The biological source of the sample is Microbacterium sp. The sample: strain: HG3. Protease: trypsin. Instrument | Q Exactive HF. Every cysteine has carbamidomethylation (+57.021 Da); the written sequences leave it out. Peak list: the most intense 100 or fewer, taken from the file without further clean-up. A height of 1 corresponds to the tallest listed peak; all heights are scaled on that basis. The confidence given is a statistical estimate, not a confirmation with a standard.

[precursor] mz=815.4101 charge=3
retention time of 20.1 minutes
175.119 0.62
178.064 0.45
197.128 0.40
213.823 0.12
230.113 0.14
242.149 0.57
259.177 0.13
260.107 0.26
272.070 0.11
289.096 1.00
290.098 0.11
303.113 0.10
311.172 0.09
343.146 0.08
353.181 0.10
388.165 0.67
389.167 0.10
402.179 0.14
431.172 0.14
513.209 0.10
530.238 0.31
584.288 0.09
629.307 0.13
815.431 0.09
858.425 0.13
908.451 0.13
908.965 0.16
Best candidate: AAVCQVTGAVPGFGHNVSHSHRR - fairly confident
Modifications: only the fixed ones; Precursor error: +1.8 ppm; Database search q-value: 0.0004; Protein match: 50S ribosomal protein L28 (rpmB, A0ACD4B566); Precursor neutral mass: 2443.208 Da; Order taken from the database: A1-V3, T7-R22
Ion assignments:
y1: 175.119
internal TGA: 230.113
b3: 242.149
internal VCQ: 388.165
internal VCQ iso1: 389.167
b4: 402.179
b5-NH3: 513.209
b5: 530.238
b6: 629.307
y17++: 908.451